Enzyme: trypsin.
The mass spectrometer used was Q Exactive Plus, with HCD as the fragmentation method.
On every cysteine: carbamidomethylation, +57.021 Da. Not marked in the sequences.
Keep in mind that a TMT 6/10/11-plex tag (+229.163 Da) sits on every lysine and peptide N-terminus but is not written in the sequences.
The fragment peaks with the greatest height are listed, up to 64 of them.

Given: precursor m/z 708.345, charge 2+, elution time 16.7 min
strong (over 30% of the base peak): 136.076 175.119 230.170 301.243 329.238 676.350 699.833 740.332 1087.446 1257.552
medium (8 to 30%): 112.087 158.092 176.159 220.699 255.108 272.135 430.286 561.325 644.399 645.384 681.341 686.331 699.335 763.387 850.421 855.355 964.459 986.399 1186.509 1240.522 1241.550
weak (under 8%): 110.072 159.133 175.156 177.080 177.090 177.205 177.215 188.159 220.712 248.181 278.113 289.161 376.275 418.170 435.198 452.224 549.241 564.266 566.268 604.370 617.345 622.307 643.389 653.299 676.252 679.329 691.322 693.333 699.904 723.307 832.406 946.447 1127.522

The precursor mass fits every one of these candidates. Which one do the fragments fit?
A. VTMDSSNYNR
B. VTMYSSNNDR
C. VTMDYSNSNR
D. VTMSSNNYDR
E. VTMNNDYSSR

Choice A (VTMDSSNYNR). b and y ions matched in the spectrum: 17 for A, 8 for B, 12 for C, 8 for D and 8 for E.

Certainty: confident
Fragment matches:
ion	m/z
immonium R-NH3	112.087
immonium Y	136.076
y1-NH3	158.092
y1	175.119
tag ion	230.170
y2-NH3	272.135
NY internal	278.113
y2	289.161
a1	301.243
b1	329.238
b2	430.286
y3-NH3	435.198
y3	452.224
y4-NH3	549.241
b3	561.325
y4	566.268
y5	653.299
b4	676.350
precursor-H2O++	699.335
precursor-NH3++	699.833
y6-NH3	723.307
y6	740.332
b5	763.387
b6-H2O	832.406
b6	850.421
y7	855.355
b7-H2O	946.447
b7	964.459
y8	986.399
y9	1087.446
b8	1127.522